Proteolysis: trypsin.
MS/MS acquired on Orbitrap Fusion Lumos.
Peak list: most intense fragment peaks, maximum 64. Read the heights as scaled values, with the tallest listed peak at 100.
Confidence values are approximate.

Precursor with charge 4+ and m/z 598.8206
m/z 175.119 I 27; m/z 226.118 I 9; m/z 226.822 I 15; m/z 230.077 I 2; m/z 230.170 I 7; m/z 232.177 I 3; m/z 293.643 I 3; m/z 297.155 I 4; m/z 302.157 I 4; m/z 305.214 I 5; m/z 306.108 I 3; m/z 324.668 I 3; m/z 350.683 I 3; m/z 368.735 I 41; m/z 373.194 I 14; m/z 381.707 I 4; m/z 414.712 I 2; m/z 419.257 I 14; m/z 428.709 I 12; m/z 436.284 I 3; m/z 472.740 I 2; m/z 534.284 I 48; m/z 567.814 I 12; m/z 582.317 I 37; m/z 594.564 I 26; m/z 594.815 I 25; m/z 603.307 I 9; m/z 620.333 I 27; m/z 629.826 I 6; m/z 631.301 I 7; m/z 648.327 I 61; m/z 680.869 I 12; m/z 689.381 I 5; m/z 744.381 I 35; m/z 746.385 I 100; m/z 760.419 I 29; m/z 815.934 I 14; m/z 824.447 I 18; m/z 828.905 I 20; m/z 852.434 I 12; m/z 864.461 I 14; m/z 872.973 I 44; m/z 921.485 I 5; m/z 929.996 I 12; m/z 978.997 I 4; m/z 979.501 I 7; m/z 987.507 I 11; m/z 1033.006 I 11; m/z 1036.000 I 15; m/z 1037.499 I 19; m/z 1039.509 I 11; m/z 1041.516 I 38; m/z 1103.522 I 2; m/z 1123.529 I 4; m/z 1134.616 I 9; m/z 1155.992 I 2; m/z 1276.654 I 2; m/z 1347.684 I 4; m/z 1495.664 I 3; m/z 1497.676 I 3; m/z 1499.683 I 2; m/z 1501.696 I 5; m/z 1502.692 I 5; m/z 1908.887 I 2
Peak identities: y1 = 175.119, y3++ = 368.735, y6 = 1134.616, y6++ = 567.814, y8++ = 689.381, y10++ = 760.419, y11++ = 824.447, y12++ = 872.973, y12+++ = 582.317, y13++ = 929.996, y13+++ = 620.333, y14++ = 987.507, b1 = 419.257, b2 = 534.284, b3 = 648.327, b9++ = 629.826, b12++ = 828.905, y8-NH3++ = 680.869, y11-NH3++ = 815.934, y12-NH3++ = 864.461, y13-NH3++ = 921.485, y14-NH3++ = 978.997, b3-NH3 = 631.301, precursor-NH3++++ = 594.564, PQ internal = 226.118, DN internal = 230.077, PQA internal = 297.155, cleaved tag = 305.214, precursor-NH3++++ M+1 = 594.815, y14-NH3++ M+1 = 979.501
Candidate sequences:
- [+304.2071]-NDNPQAASRPWDK[+304.2071]ER, very high
Molecular formula: C90[13C]14H164N28[15N]4O32; Cleavages seen: 9 of 14; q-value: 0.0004; Order taken from the database: S8-R9, P10-D12, K13-E14